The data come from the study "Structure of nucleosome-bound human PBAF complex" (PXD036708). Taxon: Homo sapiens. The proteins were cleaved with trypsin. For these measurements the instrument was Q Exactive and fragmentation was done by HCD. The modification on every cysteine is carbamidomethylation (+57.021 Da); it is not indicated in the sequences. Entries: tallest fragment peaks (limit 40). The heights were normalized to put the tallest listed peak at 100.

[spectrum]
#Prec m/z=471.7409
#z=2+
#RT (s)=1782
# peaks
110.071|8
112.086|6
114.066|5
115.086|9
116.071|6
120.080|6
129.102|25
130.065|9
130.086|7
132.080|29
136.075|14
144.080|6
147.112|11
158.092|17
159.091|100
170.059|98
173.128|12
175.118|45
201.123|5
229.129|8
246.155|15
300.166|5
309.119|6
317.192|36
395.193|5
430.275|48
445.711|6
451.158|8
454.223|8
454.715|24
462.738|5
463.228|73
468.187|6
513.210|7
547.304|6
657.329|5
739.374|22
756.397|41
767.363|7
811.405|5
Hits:
1) WDQT[-18.0106]LAAR (45%)
2) WD[-18.0106]QTLAAR (45%)
The doubt is over which residue is modified.
From protein: Protein polybromo-1 (PBRM1, Q86U86)
Location: 1627-1634
Organism: Homo sapiens
Precursor neutral mass: 941.467 Da
Matched peaks for the first candidate: y1 = 175.118, y2 = 246.155, y3 = 317.192, y4 = 430.275, y7 = 756.397, b4 = 513.210, y1-NH3 = 158.092, y2-NH3 = 229.129, y3-NH3 = 300.166, y7-NH3 = 739.374, prec-H2O 2+ = 462.738, prec-NH3 2+ = 463.228, Imm-R-NH3 = 112.086, Imm-W = 159.091